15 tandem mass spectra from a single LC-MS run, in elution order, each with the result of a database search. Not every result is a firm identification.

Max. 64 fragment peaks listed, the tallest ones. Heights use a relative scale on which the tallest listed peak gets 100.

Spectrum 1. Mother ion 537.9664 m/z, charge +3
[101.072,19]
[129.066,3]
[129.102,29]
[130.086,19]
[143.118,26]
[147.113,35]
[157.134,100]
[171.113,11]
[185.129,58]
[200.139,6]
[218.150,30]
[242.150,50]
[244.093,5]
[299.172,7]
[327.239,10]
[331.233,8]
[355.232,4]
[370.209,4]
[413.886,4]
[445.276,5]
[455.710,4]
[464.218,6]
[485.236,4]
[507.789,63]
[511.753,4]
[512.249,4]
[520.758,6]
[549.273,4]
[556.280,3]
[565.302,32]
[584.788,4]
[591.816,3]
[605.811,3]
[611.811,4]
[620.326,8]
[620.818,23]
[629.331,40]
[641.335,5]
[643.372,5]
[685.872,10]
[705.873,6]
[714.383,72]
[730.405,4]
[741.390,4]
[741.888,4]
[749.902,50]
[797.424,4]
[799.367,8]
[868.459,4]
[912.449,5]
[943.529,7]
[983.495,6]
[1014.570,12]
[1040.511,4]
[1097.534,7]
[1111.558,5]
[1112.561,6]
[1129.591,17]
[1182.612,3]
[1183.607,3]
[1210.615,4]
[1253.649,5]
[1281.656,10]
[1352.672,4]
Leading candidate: LGAMQ[+0.9840]AHLAGKMALAK (45%)
Fragment annotation: 129.102 y1-18 | 130.086 y1-17 | 143.118 a2 | 147.113 y1 | 171.113 b2 | 200.139 y2-18 | 218.150 y2 | 242.150 b3 | 331.233 y3 | 605.811 b12^2+ | 641.335 b13^2+ | 685.872 y13^2+ | 741.390 y15-17^2+ | 741.888 y15-17^2+ 13C | 749.902 y15^2+ | 1182.612 a12 | 1183.607 a12 13C | 1210.615 b12 | 1253.649 a13 | 1281.656 b13

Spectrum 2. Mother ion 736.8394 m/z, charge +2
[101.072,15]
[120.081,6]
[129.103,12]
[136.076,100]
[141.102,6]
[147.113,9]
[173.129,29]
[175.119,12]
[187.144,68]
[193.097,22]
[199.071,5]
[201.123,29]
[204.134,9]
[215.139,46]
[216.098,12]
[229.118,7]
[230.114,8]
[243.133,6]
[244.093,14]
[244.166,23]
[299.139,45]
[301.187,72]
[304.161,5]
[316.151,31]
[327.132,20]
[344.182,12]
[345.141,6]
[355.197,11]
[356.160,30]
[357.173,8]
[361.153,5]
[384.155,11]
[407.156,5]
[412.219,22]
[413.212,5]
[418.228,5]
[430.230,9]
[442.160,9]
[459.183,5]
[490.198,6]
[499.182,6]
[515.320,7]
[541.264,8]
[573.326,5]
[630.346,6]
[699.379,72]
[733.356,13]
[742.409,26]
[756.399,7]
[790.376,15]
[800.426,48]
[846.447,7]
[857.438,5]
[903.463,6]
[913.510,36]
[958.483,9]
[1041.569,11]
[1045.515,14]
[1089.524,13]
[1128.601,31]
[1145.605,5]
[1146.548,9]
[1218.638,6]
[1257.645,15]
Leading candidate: YYDQIC[+57.0215]SIE[+57.0215]PK (60%); else YYDQIC[+57.0215]SIEPK[+57.0215] (5%)
Fragment annotation for the first candidate: 101.072 immonium Q | 129.103 y1-18 | 136.076 immonium Y | 147.113 y1 | 244.166 y2 | 299.139 a2 | 327.132 b2 | 361.153 int IC[+57.0215]S | 407.156 int YDQ | 412.219 y3-18 | 430.230 y3 | 442.160 b3 | 630.346 y5 | 790.376 y6 | 903.463 y7 | 1146.548 y9

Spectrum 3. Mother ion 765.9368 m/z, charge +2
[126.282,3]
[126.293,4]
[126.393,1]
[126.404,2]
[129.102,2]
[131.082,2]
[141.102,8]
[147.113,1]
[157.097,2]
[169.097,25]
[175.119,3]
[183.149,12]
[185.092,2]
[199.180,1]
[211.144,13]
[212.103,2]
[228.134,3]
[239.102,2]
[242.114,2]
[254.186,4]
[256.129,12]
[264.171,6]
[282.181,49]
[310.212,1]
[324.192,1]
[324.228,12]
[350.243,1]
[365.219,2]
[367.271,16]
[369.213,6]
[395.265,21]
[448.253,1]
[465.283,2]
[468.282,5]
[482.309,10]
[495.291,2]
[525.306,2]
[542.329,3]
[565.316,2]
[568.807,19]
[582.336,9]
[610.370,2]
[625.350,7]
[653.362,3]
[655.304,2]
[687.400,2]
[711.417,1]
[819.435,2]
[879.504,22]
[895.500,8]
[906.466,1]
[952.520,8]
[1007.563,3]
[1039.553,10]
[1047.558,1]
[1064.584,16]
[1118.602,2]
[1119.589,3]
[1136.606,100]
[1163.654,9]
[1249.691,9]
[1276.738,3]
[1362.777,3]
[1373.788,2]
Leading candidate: APILPSGPSTQPPLR (99%)
Fragment annotation: 141.102 a2 | 157.097 int PS-28 | 169.097 b2 | 175.119 y1 | 183.149 int PI-28 | 185.092 int PS | 211.144 int PI | 242.114 int PSG | 254.186 a3 | 264.171 b3-18 | 282.181 b3 | 324.228 int PIL | 367.271 a4 | 395.265 b4 | 448.253 y8^2+ | 465.283 y4-17 | 482.309 y4 | 568.807 y11^2+ | 610.370 y5 | 625.350 y12^2+ | 711.417 y6 | 895.500 y8 | 952.520 y9 | 1039.553 y10 | 1118.602 y11-18 | 1119.589 y11-17 | 1136.606 y11 | 1249.691 y12 | 1362.777 y13

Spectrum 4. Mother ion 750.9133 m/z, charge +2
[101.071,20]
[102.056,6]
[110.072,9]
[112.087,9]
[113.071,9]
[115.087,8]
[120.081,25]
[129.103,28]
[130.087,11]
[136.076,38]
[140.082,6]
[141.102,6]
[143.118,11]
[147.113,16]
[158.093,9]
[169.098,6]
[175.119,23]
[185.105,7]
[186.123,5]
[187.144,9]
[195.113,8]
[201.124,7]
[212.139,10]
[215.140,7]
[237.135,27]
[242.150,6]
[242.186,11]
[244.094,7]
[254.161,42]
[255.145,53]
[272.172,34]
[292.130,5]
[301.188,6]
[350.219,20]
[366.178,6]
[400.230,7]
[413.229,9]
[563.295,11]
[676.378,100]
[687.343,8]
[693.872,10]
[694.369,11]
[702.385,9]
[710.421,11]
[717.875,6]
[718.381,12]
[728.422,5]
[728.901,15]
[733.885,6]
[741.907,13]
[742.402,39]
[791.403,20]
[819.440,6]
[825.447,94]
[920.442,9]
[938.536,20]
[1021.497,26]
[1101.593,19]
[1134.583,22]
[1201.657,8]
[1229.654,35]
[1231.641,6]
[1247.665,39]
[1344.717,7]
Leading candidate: PRLLTEDIYQPR (99%)
Fragment annotation: 101.071 immonium Q | 102.056 immonium E | 112.087 immonium R-17 | 136.076 immonium Y | 158.093 y1-17 | 175.119 y1 | 187.144 int LT-28 | 215.140 int LT | 237.135 b2-17 | 254.161 b2 | 255.145 y2-17 | 272.172 y2 | 292.130 int YQ | 350.219 b3-17 | 400.230 y3 | 413.229 b7^2+ | 563.295 y4 | 676.378 y5 | 693.872 y11-17^2+ | 694.369 y11-17^2+ 13C | 702.385 y11^2+ | 710.421 b6 | 741.907 precursor-18^2+ | 742.402 precursor-17^2+ | 791.403 y6 | 825.447 b7 | 920.442 y7 | 938.536 b8 | 1021.497 y8 | 1101.593 b9 | 1134.583 y9 | 1201.657 a10 | 1229.654 b10 | 1247.665 y10

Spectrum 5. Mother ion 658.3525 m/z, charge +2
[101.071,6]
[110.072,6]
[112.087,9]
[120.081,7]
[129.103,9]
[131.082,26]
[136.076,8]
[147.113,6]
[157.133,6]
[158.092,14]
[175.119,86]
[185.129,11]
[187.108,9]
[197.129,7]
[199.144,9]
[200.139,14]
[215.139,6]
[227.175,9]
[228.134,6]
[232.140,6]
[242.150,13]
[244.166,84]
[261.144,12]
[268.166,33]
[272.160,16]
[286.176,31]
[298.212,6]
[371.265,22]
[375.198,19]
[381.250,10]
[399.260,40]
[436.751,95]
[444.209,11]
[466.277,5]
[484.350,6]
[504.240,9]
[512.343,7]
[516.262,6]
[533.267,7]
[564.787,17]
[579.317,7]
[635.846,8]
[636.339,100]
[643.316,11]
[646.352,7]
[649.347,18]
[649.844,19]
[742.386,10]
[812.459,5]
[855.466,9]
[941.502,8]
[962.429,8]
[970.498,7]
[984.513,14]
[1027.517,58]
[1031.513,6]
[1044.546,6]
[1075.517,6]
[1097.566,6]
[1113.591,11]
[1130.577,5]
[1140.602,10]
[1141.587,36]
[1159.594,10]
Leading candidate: [+57.0215]-TLGDLVREAER (70%)
Fragment annotation: 112.087 immonium R-17 | 131.082 a1 | 158.092 y1-17 | 175.119 y1 | 244.166 a2 | 272.160 b2 | 375.198 y3 | 436.751 y7^2+ | 444.209 b4 | 504.240 y4 | 579.317 y10^2+ | 643.316 y5-17 | 649.347 precursor-18^2+ | 649.844 precursor-17^2+ | 742.386 y6-17 | 812.459 b7 | 855.466 y7-17 | 941.502 b8 | 970.498 y8-17 | 1027.517 y9-17 | 1044.546 y9 | 1113.591 a10 | 1140.602 y10-17 | 1141.587 b10

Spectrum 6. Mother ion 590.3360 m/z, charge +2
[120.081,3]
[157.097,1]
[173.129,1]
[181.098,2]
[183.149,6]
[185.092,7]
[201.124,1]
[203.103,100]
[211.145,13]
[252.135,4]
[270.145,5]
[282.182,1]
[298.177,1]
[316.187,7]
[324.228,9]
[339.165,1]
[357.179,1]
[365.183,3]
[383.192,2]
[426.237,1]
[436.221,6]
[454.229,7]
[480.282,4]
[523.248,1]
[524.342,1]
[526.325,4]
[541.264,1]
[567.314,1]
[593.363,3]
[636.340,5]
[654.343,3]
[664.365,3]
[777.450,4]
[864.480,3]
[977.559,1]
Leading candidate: LSPSPTAPILPS (85%)
Fragment annotation: 173.129 a2 | 183.149 int PI-28 | 185.092 y2-18 | 201.124 b2 | 203.103 y2 | 211.145 int PI | 252.135 int PTA-18 | 270.145 int PTA | 282.182 int API | 298.177 b3 | 316.187 y3 | 324.228 int PIL | 357.179 int SPTA | 383.192 int PSPT | 454.229 int PSPTA | 480.282 int PTAPI | 526.325 y5 | 593.363 int PTAPIL | 636.340 b7-18 | 654.343 b7 | 777.450 y8-18 | 864.480 b9 | 977.559 b10

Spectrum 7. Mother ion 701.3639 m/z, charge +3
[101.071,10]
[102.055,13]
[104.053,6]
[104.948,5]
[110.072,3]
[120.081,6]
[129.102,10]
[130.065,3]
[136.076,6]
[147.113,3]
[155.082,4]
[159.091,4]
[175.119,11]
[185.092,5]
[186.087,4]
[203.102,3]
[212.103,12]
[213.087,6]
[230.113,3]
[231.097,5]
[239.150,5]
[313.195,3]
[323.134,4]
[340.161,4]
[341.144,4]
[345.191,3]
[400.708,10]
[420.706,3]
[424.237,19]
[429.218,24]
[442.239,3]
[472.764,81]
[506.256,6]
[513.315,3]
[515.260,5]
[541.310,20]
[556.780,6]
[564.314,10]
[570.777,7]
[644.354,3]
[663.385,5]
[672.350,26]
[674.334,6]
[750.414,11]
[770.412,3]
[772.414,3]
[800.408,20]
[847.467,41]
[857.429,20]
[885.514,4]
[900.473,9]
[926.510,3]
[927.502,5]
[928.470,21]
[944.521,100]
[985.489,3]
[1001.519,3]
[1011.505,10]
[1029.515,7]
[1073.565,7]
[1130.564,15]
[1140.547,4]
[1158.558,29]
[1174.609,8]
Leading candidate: [+57.0215]-VREVMQGATEPPSVFLER (55%); else VRE[+57.0215]VMQGATEPPSVFLER (15%)
Fragment annotation for the first candidate: 101.071 immonium Q | 102.055 immonium E | 104.053 immonium M | 120.081 immonium F | 129.102 a1 | 175.119 y1 | 185.092 int PS | 186.087 int QG | 203.102 int TE-28 | 212.103 int GAT-18 | 213.087 int TE-18 | 230.113 int GAT | 231.097 int TE | 313.195 b2 | 400.708 b6^2+ | 420.706 b7-17^2+ | 424.237 y7^2+ | 429.218 b7^2+ | 442.239 b3 | 472.764 y8^2+ | 506.256 b9-18^2+ | 513.315 a4 | 515.260 b9^2+ | 541.310 b4 | 564.314 y4 | 570.777 b10-18^2+ | 644.354 a5 | 663.385 y5 | 672.350 b5 | 750.414 y6 | 772.414 a6 | 800.408 b6 | 847.467 y7 | 857.429 b7 | 900.473 a8 | 926.510 y8-18 | 927.502 y8-17 | 928.470 b8 | 944.521 y8 | 1001.519 a9 | 1011.505 b9-18 | 1029.515 b9 | 1073.565 y9 | 1130.564 a10 | 1140.547 b10-18 | 1158.558 b10 | 1174.609 y10

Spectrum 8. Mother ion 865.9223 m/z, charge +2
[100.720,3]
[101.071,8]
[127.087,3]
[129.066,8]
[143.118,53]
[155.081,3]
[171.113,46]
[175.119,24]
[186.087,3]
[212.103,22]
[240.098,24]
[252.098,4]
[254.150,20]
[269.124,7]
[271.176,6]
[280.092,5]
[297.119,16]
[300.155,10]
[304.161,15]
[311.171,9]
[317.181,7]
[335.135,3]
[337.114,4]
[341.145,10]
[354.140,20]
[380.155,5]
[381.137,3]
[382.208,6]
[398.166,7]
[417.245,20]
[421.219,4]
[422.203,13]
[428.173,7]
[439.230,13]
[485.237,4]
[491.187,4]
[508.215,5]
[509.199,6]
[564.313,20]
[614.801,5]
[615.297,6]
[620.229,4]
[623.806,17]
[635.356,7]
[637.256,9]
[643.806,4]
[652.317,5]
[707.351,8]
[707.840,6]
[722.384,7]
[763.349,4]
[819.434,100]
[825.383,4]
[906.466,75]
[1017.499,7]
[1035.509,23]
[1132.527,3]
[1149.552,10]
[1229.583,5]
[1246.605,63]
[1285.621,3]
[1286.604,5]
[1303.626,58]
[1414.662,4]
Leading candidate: GIT[+27.9949]QGPNESPSAFLER (85%)
Fragment annotation: 101.071 immonium Q | 127.087 int GP-28 | 143.118 a2 | 155.081 int GP | 171.113 b2 | 175.119 y1 | 186.087 int QG | 212.103 int PN | 269.124 int GPN | 300.155 b3 | 304.161 y2 | 341.145 int PNE | 398.166 int GPNE | 417.245 y3 | 485.237 b5 | 564.313 y4 | 614.801 y11-18^2+ | 615.297 y11-17^2+ | 623.806 y11^2+ | 635.356 y5 | 643.806 y12-17^2+ | 652.317 y12^2+ | 722.384 y6 | 819.434 y7 | 906.466 y8 | 1017.499 y9-18 | 1035.509 y9 | 1132.527 y10-17 | 1149.552 y10 | 1229.583 y11-17 | 1246.605 y11 | 1285.621 y12-18 | 1286.604 y12-17 | 1303.626 y12 | 1414.662 y13-17

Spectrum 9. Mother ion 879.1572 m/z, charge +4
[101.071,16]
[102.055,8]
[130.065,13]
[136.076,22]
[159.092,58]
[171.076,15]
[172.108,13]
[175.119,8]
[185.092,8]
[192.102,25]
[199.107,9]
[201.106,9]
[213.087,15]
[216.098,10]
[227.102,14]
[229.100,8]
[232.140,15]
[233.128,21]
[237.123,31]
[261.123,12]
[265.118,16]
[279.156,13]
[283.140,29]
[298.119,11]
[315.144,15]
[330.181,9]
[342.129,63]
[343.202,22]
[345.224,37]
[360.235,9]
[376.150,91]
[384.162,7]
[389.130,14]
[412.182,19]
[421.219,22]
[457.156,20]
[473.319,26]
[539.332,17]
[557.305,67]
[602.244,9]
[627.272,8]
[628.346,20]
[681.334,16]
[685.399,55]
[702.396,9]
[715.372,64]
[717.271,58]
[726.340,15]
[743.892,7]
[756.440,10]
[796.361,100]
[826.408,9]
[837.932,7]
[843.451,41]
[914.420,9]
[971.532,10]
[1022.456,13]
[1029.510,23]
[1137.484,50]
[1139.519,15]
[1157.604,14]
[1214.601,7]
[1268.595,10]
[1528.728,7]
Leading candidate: RYTPYDPEDPGQE[+57.0215]TNVSMSFIWQSAPDIGR (30%); else RYTPYDPEDPGQETNVSM[+57.0215]SFIWQSAPDIGR (5%)
Fragment annotation for the first candidate: 101.071 immonium Q | 102.055 immonium E | 136.076 immonium Y | 159.092 immonium W | 175.119 y1 | 232.140 y2 | 279.156 y5^2+ | 283.140 int PGQ | 342.129 int DPE | 345.224 y3 | 376.150 int PYD | 421.219 b3 | 457.156 int DPED | 557.305 y5 | 602.244 int PYDPE | 628.346 y6 | 681.334 b5 | 715.372 y7 | 717.271 int PYDPED | 796.361 b6 | 826.408 y8-17 | 1022.456 b8 | 1029.510 y9 | 1137.484 b9

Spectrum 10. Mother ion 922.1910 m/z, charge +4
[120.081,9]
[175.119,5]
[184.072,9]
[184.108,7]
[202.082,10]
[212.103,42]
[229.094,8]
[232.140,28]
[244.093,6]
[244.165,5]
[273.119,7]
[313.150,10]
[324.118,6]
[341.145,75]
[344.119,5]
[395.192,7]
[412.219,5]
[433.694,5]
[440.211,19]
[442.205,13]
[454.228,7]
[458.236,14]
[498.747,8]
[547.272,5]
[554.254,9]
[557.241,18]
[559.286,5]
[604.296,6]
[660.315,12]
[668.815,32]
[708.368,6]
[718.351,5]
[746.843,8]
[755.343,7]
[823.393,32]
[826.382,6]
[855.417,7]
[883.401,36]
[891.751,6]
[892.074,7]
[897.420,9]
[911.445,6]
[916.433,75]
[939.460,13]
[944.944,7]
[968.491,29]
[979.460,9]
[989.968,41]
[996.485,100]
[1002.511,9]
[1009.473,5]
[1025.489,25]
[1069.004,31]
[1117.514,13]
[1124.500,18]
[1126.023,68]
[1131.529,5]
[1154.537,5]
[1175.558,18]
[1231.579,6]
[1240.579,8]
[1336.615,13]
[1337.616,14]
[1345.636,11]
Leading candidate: [+57.0215]-GNDGRPTQLPNEVNSAFPLERPDWDYTTPEGR (65%)
Fragment annotation: 120.081 immonium F | 175.119 y1 | 184.072 int NS-18 | 184.108 int PN-28 | 202.082 int NS | 212.103 int PN | 229.094 b2 | 232.140 y2 | 244.093 int NE | 273.119 int NSA | 341.145 int PNE | 344.119 b3 | 433.694 b8-17^2+ | 440.211 int PNEV | 442.205 b8^2+ | 454.228 int LPNE | 458.236 y4 | 498.747 b9^2+ | 547.272 b10^2+ | 554.254 int PNEVN | 557.241 b5 | 559.286 y5 | 604.296 b11^2+ | 660.315 y16^3+ | 668.815 b12^2+ | 708.368 int PLERPD | 718.351 b13^2+ | 746.843 y12^2+ | 755.343 b7 | 823.393 y7 | 883.401 b8 | 897.420 y23^3+ | 916.433 y15^2+ | 968.491 a9 | 979.460 b9-17 | 989.968 y16^2+ | 996.485 b9 | 1009.473 b26^3+ | 1025.489 y17^2+ | 1069.004 y18^2+ | 1117.514 y19-17^2+ | 1124.500 y9 | 1126.023 y19^2+ | 1336.615 b12 | 1337.616 b12 13C | 1345.636 y23^2+

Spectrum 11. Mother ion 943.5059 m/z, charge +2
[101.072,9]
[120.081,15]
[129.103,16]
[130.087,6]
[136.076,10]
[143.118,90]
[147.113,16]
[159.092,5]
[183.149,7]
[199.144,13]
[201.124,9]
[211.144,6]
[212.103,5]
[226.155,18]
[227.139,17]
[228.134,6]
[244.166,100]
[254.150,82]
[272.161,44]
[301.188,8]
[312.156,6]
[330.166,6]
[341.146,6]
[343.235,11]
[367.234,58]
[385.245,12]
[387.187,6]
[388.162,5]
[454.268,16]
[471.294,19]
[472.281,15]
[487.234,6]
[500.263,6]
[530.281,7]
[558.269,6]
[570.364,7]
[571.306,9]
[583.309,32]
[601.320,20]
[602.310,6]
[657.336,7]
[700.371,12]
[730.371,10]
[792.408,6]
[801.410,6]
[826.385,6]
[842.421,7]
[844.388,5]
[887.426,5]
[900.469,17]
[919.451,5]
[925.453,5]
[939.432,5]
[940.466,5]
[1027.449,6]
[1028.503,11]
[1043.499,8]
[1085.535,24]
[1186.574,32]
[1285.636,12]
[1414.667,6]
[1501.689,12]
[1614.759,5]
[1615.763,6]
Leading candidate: [+57.0215]-LTLSEVTGQGLC[+57.0215]VGAVPK (75%)
Fragment annotation: 101.072 immonium Q | 129.103 y1-18 | 130.087 y1-17 | 143.118 a1 | 147.113 y1 | 201.124 int LS | 226.155 y2-18 | 227.139 y2-17 | 228.134 int VGA | 244.166 y2 | 254.150 b2-18 | 272.161 b2 | 312.156 int LSE-18 | 330.166 int LSE | 343.235 y3 | 367.234 b3-18 | 385.245 b3 | 387.187 int EVTG | 454.268 b4-18 | 471.294 y5 | 472.281 b4 | 570.364 y6 | 583.309 b5-18 | 601.320 b5

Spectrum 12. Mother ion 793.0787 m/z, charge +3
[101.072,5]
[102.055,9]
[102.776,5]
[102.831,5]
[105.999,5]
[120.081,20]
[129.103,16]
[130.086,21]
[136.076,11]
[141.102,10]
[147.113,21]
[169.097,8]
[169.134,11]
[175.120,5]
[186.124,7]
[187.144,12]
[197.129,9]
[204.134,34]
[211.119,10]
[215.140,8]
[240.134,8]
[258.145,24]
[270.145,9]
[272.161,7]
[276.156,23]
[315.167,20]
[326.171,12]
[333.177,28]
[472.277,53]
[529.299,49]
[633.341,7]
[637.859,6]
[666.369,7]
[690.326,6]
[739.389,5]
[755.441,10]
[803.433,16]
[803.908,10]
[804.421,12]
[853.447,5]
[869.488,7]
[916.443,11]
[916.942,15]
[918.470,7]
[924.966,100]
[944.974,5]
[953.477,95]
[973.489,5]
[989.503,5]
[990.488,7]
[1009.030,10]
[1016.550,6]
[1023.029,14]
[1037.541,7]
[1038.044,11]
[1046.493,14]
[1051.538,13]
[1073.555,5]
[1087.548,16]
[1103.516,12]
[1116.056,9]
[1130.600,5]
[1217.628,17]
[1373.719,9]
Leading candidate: ARFE[+57.0215]ELNADLFRGTLDPVEK (10%); else ARFEE[+57.0215]LNADLFRGTLDPVEK (10%); else ARFEELNADLFRGTLDPVE[+57.0215]K (5%)
Fragment annotation for the first candidate: 102.055 immonium E | 120.081 immonium F | 129.103 y1-18 | 130.086 y1-17 | 147.113 y1 | 211.119 b2-17 | 258.145 y2-18 | 272.161 int GTL | 276.156 y2 | 326.171 int LDP | 472.277 y4 | 637.859 y11^2+ | 690.326 b5 | 953.477 b16^2+ | 1051.538 b18^2+ | 1103.516 b9 | 1116.056 b19^2+

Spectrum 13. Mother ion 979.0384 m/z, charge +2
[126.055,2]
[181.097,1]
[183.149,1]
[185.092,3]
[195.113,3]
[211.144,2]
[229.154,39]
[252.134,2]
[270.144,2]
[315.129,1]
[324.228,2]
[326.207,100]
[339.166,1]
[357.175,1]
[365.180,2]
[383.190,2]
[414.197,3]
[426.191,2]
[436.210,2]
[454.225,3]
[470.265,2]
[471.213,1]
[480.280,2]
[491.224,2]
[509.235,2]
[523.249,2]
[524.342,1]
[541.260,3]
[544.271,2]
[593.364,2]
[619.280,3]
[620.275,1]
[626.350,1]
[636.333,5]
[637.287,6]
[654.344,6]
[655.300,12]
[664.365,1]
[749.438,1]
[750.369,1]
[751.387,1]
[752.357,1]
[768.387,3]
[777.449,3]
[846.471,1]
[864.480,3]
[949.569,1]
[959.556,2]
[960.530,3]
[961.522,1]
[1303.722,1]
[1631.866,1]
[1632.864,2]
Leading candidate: LSPSPTAPILPSGPSTQPPL (90%)
Fragment annotation: 185.092 int SP | 195.113 int PP | 211.144 y2-18 | 229.154 y2 | 252.134 int PTA-18 | 270.144 int PTA | 324.228 int PIL | 326.207 y3 | 339.166 int PSGP | 357.175 int SPTA | 383.190 int PSPT | 414.197 int PSTQ | 454.225 int PSPTA | 480.280 int PTAPI | 593.364 int PTAPIL | 626.350 a7 | 636.333 b7-18 | 654.344 b7 | 846.471 b9-18 | 864.480 b9 | 959.556 b10-18 | 1303.722 y13 | 1631.866 b17 | 1632.864 b17 13C

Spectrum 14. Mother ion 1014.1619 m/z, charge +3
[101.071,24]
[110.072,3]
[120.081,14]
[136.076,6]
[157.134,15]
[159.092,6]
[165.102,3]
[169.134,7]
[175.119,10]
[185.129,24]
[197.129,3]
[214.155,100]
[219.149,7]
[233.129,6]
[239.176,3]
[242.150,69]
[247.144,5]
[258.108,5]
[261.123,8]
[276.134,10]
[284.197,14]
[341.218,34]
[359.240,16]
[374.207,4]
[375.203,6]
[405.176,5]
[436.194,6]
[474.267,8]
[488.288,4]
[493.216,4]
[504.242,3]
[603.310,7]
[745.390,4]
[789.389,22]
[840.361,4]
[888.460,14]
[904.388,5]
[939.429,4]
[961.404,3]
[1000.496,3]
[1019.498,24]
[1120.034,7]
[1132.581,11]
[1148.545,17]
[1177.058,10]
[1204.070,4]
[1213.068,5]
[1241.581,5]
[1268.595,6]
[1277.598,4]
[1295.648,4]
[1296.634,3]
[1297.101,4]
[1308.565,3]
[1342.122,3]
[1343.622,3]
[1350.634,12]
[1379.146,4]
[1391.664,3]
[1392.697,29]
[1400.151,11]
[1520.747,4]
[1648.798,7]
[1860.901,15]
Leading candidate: [+57.0215]-AIVFQEGPGSHPDQQPYIMVWEDLAR (75%)
Fragment annotation: 101.071 a1 | 110.072 immonium H | 120.081 immonium F | 136.076 immonium Y | 157.134 int LA-28 | 159.092 immonium W | 175.119 y1 | 185.129 int LA | 214.155 a2 | 219.149 int VF-28 | 233.129 int PY-28 | 242.150 b2 | 247.144 int VF | 258.108 int QE | 261.123 int PY | 276.134 int FQ | 341.218 b3 | 359.240 y3 | 374.207 int PYI | 375.203 int VFQ | 405.176 int FQE | 474.267 y4 | 488.288 b4 | 504.242 int VFQE | 603.310 y5 | 745.390 b6 | 789.389 y6 | 888.460 y7 | 1019.498 y8 | 1120.034 y19^2+ | 1132.581 y9 | 1148.545 y20^2+ | 1204.070 y21-18^2+ | 1213.068 y21^2+ | 1295.648 y10 | 1342.122 y23-17^2+ | 1350.634 y23^2+ | 1392.697 y11 | 1520.747 y12 | 1860.901 y15

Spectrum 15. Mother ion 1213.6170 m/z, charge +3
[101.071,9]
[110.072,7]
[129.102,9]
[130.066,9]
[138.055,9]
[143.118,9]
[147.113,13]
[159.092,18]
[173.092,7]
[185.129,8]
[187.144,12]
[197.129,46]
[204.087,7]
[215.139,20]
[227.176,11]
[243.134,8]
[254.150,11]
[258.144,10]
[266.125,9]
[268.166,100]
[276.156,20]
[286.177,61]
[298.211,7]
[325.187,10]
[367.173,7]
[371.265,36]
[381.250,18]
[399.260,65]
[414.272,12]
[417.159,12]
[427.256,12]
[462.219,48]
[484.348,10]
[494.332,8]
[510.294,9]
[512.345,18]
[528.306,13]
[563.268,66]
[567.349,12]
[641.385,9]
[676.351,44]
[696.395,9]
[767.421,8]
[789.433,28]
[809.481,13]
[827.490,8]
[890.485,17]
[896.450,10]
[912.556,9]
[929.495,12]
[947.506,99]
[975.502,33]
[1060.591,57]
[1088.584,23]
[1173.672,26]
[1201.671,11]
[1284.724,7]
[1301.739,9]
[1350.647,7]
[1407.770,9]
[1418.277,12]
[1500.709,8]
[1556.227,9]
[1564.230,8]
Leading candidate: not identified

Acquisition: Organisms in this study: Homo sapiens and Mus musculus. The sample: strain: AsPC-1 (pancreatic cancer cell line); material: exosomes from cell culture supernatant; extract: sequential ultracentrifugation, tryptic digest. Enzyme: trypsin. Method used for fragmentation: HCD.